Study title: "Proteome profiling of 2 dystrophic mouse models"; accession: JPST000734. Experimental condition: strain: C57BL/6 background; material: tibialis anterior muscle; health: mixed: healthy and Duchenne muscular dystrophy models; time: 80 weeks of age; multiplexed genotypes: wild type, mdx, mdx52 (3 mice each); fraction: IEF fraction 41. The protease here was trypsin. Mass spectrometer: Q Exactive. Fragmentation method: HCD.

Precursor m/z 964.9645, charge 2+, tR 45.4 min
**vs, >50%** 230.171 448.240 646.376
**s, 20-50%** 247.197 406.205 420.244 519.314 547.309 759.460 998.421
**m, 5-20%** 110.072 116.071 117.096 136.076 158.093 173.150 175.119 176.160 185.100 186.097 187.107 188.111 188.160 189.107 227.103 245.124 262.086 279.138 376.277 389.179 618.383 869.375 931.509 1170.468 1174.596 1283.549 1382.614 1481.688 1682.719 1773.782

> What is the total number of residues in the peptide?
15 residues long.

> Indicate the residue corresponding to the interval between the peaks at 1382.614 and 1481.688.
Observed difference: 99.074. Matching residue: valine (V). Residue mass: 99.068.

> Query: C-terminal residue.
Arginine [R].

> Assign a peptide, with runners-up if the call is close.
1) [TMT6plex]-W[Dioxidation]VVIGDENYGEGSSR (confidence 90%)

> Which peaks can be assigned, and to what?
448.240 -> b1+, 646.376 -> b3+, 230.171 -> whole tag, 547.309 -> b2+, 519.314 -> a2+, 406.205 -> y4+, 998.421 -> y9+, 420.244 -> a1+, 759.460 -> b4+, 175.119 -> y1+, 931.509 -> b6+, 1170.468 -> y11+, 869.375 -> y8+, 158.093 -> y1-NH3+, 618.383 -> a3+, 136.076 -> Y immonium, 1283.549 -> y12+, 1382.614 -> y13+, 389.179 -> y4-NH3+, 1481.688 -> y14+, 1174.596 -> b8+, 245.124 -> y2-NH3+